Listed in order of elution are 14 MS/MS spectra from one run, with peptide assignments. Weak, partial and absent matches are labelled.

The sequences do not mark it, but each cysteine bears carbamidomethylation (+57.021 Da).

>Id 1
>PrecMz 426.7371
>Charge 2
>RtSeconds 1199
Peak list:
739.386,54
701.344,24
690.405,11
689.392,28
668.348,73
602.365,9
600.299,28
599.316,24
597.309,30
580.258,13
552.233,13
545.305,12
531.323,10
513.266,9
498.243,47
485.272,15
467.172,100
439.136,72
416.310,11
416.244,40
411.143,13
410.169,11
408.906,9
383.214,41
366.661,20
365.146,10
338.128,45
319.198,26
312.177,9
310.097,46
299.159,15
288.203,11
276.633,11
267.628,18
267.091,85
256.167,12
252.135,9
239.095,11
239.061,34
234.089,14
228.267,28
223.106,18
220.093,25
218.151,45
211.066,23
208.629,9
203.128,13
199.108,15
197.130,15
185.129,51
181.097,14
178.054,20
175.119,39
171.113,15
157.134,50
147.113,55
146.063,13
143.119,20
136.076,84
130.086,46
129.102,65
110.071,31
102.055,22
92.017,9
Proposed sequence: IAAVDAHR
Match confidence: 0.99
Chemical formula: C36H61N13O11
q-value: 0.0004
Assigned peaks:
* 110.07 = immonium H
* 157.13 = a2
* 175.12 = y1
* 185.13 = b2
* 256.17 = b3
* 299.16 = y5++
* 312.18 = y2
* 383.21 = y3
* 498.24 = y4
* 597.31 = y5
* 668.35 = y6
* 739.39 = y7

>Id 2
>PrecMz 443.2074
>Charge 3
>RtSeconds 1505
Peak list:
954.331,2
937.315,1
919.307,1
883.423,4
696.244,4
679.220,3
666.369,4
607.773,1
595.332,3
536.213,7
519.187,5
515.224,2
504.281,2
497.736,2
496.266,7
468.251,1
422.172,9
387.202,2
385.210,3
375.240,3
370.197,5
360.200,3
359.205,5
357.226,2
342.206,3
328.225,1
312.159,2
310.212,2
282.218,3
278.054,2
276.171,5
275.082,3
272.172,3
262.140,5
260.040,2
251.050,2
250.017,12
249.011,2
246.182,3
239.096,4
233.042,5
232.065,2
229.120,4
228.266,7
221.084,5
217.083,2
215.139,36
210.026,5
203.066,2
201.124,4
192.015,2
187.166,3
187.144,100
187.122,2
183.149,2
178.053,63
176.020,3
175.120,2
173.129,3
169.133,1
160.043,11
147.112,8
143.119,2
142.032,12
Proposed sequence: LSDEGCAVHSPR
Match confidence: 0.90
Chemical formula: C53H86N18O20S
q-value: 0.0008
Assigned peaks:
* 173.13 = a2
* 175.12 = y1
* 201.12 = b2
* 272.17 = y2
* 359.21 = y3
* 496.27 = y4
* 497.74 = y9-H2O++
* 595.33 = y5
* 607.77 = y11++
* 666.37 = y6
* 883.42 = y8

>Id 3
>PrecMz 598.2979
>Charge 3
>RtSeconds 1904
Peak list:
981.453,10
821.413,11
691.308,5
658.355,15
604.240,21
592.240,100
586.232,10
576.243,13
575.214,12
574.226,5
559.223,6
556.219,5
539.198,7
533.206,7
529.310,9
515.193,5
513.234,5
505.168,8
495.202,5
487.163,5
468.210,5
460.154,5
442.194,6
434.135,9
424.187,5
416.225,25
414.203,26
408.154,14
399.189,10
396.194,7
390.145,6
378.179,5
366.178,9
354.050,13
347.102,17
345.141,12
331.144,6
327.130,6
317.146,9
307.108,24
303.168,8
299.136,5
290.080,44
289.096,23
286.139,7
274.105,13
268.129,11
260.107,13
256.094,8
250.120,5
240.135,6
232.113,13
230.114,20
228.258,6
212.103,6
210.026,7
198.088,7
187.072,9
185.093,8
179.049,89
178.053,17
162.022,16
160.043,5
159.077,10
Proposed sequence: RKAEQAQCYELPSGR
Match confidence: 0.90
Chemical formula: C74H121N25O25S
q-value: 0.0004
Assigned peaks:
* 416.23 = y4
* 529.31 = y5
* 658.36 = y6
* 821.41 = y7
* 981.45 = y8

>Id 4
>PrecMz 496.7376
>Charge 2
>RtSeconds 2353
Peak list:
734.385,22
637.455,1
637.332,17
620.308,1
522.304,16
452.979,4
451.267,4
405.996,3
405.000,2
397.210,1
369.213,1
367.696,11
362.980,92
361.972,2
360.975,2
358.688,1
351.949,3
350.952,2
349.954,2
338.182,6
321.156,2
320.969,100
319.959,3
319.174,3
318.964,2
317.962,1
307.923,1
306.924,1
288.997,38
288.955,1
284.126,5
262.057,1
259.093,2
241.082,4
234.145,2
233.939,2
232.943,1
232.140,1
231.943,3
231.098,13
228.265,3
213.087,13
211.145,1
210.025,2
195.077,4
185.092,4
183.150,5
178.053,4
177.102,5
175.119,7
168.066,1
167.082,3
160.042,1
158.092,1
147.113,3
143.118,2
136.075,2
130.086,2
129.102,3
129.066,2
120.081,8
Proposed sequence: EEPDAIYR
Match confidence: 0.99
Chemical formula: C43H65N11O16
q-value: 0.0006
Assigned peaks:
* 136.08 = immonium Y
* 158.09 = y1-NH3
* 175.12 = y1
* 231.10 = a2
* 241.08 = b2-H2O
* 259.09 = b2
* 284.13 = int. PDA
* 321.16 = y2-NH3
* 338.18 = y2
* 358.69 = y6-H2O++
* 367.70 = y6++
* 397.21 = int. PDAI
* 451.27 = y3
* 522.30 = y4
* 620.31 = y5-NH3
* 637.33 = y5
* 734.39 = y6

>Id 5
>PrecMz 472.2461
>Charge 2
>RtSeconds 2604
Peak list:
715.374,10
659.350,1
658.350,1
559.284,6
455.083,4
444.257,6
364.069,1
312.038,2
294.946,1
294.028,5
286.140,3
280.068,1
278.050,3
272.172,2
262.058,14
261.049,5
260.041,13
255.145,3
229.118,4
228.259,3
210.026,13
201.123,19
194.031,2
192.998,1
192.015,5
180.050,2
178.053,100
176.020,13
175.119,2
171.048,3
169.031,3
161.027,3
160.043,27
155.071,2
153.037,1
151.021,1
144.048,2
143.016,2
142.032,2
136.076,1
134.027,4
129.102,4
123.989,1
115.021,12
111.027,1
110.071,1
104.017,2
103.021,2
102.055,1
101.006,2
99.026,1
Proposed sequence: DLGVDTAPR
Match confidence: 0.99
Chemical formula: C39H66N12O15
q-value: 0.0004
Assigned peaks:
* 175.12 = y1
* 201.12 = a2
* 229.12 = b2
* 255.15 = y2-NH3
* 272.17 = y2
* 286.14 = b3
* 444.26 = y4
* 559.28 = y5
* 658.35 = y6
* 715.37 = y7

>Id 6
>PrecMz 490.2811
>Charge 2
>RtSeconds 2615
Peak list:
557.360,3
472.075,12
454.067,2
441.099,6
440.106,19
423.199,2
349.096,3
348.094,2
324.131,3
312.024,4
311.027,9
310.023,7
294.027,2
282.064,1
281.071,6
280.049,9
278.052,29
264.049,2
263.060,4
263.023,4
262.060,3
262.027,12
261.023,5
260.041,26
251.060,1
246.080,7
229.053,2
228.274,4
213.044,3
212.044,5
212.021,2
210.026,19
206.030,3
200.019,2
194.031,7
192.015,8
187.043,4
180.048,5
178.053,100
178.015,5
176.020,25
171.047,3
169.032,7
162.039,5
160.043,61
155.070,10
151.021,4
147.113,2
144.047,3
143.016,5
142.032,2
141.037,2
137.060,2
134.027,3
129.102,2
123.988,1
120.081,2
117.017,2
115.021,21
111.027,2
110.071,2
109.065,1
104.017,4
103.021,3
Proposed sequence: GEHVPLSIK
Match confidence: 0.80
Assigned peaks:
* 110.07 = immonium H
* 129.10 = y1-H2O
* 147.11 = y1
* 324.13 = b3
* 423.20 = b4
* 557.36 = y5

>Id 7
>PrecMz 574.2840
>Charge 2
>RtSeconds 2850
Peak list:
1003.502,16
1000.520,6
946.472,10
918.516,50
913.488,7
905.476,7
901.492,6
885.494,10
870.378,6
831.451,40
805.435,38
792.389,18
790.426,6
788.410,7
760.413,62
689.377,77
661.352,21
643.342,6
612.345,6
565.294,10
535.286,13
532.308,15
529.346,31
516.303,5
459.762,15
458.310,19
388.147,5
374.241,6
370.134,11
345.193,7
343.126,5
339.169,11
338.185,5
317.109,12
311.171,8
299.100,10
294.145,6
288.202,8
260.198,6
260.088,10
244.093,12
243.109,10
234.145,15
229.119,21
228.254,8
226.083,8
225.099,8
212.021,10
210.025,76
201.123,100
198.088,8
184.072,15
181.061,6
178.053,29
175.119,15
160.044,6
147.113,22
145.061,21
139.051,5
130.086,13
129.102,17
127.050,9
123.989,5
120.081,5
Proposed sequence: GSGDAACAGLLR
Match confidence: 0.90
Chemical formula: C45H78N16O17S
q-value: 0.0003
Assigned peaks:
* 127.05 = b2-H2O
* 145.06 = b2
* 175.12 = y1
* 184.07 = b3-H2O
* 244.09 = int. GDA
* 260.09 = int. SGD
* 288.20 = y2
* 299.10 = b4-H2O
* 317.11 = b4
* 345.19 = y6++
* 370.13 = b5-H2O
* 388.15 = b5
* 458.31 = y4
* 529.35 = y5
* 689.38 = y6
* 760.41 = y7
* 831.45 = y8
* 946.47 = y9
* 1003.50 = y10
Probably co-isolated: QNLMEGTNIK/2 at m/z 574.29, with y1 147.11, b2 243.11, y2 260.20, y3 374.24, y5 532.31, y6 661.35, y7 792.39, y8 905.48

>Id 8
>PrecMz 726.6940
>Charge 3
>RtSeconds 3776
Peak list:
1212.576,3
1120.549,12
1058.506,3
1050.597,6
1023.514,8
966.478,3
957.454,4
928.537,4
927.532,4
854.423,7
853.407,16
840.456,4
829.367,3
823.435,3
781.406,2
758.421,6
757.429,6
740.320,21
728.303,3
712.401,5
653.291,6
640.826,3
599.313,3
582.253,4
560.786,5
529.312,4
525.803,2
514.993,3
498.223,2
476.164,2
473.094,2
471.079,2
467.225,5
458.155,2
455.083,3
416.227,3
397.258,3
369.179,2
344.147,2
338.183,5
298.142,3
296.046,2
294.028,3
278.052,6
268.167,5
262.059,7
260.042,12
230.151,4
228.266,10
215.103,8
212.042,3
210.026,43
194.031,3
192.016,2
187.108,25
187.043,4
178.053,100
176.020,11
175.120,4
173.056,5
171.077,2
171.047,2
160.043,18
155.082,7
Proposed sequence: TKPEAAETETPGILSADEYR
Match confidence: 0.99
Chemical formula: C93H148N24O36
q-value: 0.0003
Assigned peaks:
* 175.12 = y1
* 230.15 = b2
* 268.17 = int. PGI
* 298.14 = int. PEA
* 338.18 = y2
* 369.18 = int. PEAA
* 467.23 = y3
* 498.22 = int. PEAAE
* 560.79 = y10++
* 582.25 = y4
* 653.29 = y5
* 740.32 = y6
* 853.41 = y7
* 957.45 = b9
* 1023.51 = y9
* 1058.51 = b10
* 1212.58 = b12

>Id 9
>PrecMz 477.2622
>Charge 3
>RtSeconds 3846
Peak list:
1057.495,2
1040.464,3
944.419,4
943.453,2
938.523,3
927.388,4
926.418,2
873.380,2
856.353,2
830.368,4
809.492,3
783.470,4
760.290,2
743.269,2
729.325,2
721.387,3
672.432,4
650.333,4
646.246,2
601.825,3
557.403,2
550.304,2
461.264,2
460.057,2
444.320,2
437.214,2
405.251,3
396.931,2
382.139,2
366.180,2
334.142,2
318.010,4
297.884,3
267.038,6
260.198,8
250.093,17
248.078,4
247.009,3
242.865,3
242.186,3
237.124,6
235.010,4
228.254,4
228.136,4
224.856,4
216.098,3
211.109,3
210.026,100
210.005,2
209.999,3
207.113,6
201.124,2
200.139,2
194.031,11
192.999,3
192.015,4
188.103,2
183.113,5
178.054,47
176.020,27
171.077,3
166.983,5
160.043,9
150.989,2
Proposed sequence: LNTYEHDIAIIK
Match confidence: 0.90
Chemical formula: C65H104N16O20
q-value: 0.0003
Assigned peaks:
* 200.14 = a2
* 211.11 = b2-NH3
* 228.14 = b2
* 242.19 = y2-H2O
* 260.20 = y2
* 405.25 = y7++
* 444.32 = y4
* 461.26 = y8-NH3++
* 557.40 = y5
* 601.83 = y10++
* 650.33 = y11-NH3++
* 672.43 = y6
* 809.49 = y7
* 856.35 = b7-NH3
* 873.38 = b7
* 938.52 = y8
* 1040.46 = b9-NH3
* 1057.50 = b9

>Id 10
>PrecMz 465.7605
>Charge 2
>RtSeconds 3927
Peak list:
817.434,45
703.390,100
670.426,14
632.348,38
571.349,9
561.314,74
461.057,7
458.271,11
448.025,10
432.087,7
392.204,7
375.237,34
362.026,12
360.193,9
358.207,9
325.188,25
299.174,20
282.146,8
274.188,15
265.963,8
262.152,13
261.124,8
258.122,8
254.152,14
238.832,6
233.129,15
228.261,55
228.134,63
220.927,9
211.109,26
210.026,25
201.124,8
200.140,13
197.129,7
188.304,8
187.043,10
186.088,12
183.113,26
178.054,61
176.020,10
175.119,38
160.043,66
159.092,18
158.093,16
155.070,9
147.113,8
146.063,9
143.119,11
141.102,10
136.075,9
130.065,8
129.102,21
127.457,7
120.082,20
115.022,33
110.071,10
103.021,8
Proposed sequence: LNAAWLSR
Match confidence: 0.99
Chemical formula: C42H67N13O11
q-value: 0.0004
Assigned peaks:
* 158.09 = y1-NH3
* 159.09 = immonium W
* 175.12 = y1
* 183.11 = int. LS-H2O
* 186.09 = int. NA
* 200.14 = a2
* 201.12 = int. LS
* 211.11 = b2-NH3
* 228.13 = b2
* 258.12 = int. AW
* 262.15 = y2
* 282.15 = b3-NH3
* 299.17 = b3
* 358.21 = y3-NH3
* 375.24 = y3
* 561.31 = y4
* 632.35 = y5
* 703.39 = y6
* 817.43 = y7

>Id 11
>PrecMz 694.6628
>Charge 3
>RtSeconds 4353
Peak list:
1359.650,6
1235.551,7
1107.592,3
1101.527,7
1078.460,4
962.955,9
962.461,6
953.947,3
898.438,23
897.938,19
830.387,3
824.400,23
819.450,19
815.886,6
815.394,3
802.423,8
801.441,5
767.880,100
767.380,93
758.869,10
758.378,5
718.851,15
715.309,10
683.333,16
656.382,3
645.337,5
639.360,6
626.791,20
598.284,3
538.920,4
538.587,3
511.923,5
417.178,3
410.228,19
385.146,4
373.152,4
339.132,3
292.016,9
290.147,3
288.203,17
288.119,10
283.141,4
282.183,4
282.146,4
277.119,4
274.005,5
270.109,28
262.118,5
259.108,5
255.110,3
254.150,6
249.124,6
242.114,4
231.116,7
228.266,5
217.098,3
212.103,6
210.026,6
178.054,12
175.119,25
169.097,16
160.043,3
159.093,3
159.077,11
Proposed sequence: GTEFNPAIGTCDYPLRDR
Match confidence: 0.99
Chemical formula: C89H136N26O30S
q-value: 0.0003
Assigned peaks:
* 159.08 = b2
* 169.10 = int. PA
* 175.12 = y1
* 212.10 = int. NP
* 249.12 = int. EF-CO
* 259.11 = int. EF-H2O
* 262.12 = int. FN
* 270.11 = b3-H2O
* 277.12 = int. EF
* 282.18 = int. PAI
* 283.14 = int. NPA
* 288.12 = b3
* 290.15 = y2
* 410.23 = y6++
* 417.18 = b4-H2O
* 598.28 = y9++
* 626.79 = y10++
* 639.36 = y5-NH3
* 656.38 = y5
* 683.33 = y11++
* 718.85 = y12++
* 758.38 = y13-H2O++
* 758.87 = y13-NH3++
* 767.38 = y13++
* 767.88 = y13++ M+1
* 801.44 = y6-H2O
* 802.42 = y6-NH3
* 815.39 = y14-H2O++
* 815.89 = y14-NH3++
* 819.45 = y6
* 824.40 = y14++
* 897.94 = y15++
* 898.44 = y15++ M+1
* 953.95 = y16-NH3++
* 962.46 = y16++
* 962.96 = y16++ M+1
* 1235.55 = y10-NH3

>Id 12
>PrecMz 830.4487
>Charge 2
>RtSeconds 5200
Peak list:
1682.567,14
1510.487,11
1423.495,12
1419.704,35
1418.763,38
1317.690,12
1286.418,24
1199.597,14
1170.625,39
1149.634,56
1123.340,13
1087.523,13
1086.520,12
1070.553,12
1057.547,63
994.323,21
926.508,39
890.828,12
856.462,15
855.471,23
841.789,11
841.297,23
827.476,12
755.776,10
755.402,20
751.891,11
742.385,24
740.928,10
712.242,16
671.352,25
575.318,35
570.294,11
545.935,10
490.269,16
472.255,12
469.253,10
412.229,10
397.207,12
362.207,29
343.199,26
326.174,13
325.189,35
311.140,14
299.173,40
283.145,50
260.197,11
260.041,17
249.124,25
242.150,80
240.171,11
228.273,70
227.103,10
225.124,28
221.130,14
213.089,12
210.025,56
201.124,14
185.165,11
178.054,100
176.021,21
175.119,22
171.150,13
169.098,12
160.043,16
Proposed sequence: IQTFIMALATTGHQK
Match confidence: 0.99
Chemical formula: C74H122N20O21S
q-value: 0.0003
Assigned peaks:
* 225.12 = b2-NH3
* 242.15 = b2
* 325.19 = b3-H2O
* 326.17 = b3-NH3
* 343.20 = b3
* 362.21 = int. TFI
* 412.23 = y3
* 469.25 = y4
* 472.26 = b4-H2O
* 490.27 = b4
* 570.29 = y5
* 671.35 = y6
* 742.39 = y7
* 855.47 = y8
* 926.51 = y9
* 1057.55 = y10
* 1170.63 = y11
* 1317.69 = y12
* 1418.76 = y13

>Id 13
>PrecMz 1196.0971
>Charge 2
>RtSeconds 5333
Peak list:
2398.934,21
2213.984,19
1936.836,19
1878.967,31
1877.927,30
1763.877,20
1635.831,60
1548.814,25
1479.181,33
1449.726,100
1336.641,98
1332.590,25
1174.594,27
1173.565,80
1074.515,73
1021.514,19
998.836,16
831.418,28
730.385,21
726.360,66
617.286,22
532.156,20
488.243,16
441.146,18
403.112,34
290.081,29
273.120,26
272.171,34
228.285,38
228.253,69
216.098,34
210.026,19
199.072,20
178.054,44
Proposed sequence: NTGLQNQSVLYVQDTLESEPR
Match confidence: 0.70
Other contenders: NTGLQNQSVIYVQDTLESEPR - 0.25
Assigned peaks for the first candidate:
* 199.07 = b2-NH3
* 216.10 = b2
* 272.17 = y2
* 273.12 = b3
* 488.24 = y4
* 617.29 = y5
* 730.39 = y6
* 831.42 = y7
* 1074.52 = y9
* 1173.57 = y10
* 1336.64 = y11
* 1449.73 = y12
* 1548.81 = y13
* 1635.83 = y14
* 1763.88 = y15
* 1877.93 = y16

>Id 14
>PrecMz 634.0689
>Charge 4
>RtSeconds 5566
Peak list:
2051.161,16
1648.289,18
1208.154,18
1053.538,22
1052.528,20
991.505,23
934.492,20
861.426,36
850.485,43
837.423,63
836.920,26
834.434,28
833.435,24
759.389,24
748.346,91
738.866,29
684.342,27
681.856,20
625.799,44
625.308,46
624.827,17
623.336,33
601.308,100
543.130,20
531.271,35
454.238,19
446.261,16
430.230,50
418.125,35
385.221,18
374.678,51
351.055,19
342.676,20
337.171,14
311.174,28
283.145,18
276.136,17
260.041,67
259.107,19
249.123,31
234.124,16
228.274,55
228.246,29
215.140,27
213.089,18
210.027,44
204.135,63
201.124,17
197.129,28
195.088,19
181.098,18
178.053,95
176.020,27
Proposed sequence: ARPEFM[Oxidation]LPVNFYGHVIDTPEGK
Match confidence: 0.90
Chemical formula: C116H173N29O33S
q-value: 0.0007
Assigned peaks:
* 204.14 = y2
* 311.17 = int. PVN
* 374.68 = b6++
* 430.23 = y4
* 454.24 = b4
* 531.27 = y5
* 601.31 = b5
* 738.87 = y13++
* 748.35 = b6
* 759.39 = y7
* 833.44 = a7
* 836.92 = y15++
* 861.43 = b7
* 1052.53 = y10
* 1053.54 = y10 M+1

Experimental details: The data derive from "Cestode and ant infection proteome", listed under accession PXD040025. The biological source of the sample is Temnothorax nylanderi. Proteolytic enzyme: trypsin. The peptide ions were fragmented by HCD; the mass spectrometer was Q Exactive HF.